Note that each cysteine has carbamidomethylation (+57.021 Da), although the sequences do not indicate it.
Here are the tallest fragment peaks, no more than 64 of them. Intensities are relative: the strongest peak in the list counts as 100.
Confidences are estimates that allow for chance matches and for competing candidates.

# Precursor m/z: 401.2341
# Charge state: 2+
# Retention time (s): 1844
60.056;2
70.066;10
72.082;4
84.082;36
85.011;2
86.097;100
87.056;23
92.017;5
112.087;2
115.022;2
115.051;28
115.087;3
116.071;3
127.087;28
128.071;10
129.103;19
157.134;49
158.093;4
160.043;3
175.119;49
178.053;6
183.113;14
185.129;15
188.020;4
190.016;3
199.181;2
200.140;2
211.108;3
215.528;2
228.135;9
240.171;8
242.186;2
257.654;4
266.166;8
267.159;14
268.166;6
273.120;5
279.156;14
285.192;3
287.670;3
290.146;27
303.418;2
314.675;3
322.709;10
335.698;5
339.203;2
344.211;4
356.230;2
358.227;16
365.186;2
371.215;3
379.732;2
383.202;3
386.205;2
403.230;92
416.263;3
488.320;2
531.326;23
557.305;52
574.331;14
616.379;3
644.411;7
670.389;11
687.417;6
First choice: [Carbamyl]-AAGASILR
ID confidence: 0.50
Lower-ranked matches: NATLNLR (0.15)
Another sequence also explains some of the peaks.
Precursor neutral mass: 800.454 Da
Labelled peaks, assuming the first: [(175.119, "y1"), (488.320, "y4"), (616.379, "y6"), (687.417, "y7"), (344.211, "y7^2"), (115.051, "b1"), (670.389, "y7-NH3"), (335.698, "y7-NH3^2"), (87.056, "a1"), (158.093, "a2"), (86.097, "Imm-L/I"), (112.087, "Imm-R-NH3")]

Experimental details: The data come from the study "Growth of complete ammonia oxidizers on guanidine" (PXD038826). Species of origin: Candidatus Nitrospira inopinata. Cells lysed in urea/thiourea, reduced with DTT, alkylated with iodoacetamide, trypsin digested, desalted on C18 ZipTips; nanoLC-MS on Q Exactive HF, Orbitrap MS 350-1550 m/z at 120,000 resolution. The proteins were cleaved with trypsin. Fragmentation was carried out by HCD, with Q Exactive HF as the instrument.